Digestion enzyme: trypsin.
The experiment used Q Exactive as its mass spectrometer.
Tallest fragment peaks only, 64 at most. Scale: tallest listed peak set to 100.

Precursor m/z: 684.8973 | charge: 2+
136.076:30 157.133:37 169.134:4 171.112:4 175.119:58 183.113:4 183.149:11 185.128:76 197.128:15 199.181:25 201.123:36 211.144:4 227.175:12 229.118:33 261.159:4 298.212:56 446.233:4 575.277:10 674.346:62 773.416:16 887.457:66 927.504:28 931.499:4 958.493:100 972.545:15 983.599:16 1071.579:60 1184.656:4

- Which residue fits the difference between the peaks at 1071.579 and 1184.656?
  Delta = 113.077; match: leucine or isoleucine (L/I) (residue mass 113.084).

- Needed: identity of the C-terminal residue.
  The residue is arginine (R).

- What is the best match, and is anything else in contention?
  ALLLANVVEAAER
Confidence: 99%

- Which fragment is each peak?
  175.119 (y1) | 446.233 (y4) | 575.277 (y5) | 674.346 (y6) | 773.416 (y7) | 887.457 (y8) | 958.493 (y9) | 1071.579 (y10) | 1184.656 (y11) | 185.128 (b2) | 298.212 (b3) | 157.133 (a2) | 199.181 (internal LL-CO) | 201.123 (internal VE-CO) | 227.175 (internal LL) | 229.118 (internal VE)

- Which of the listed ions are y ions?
  y1, y4, y5, y6, y7, y8, y9, y10 and y11.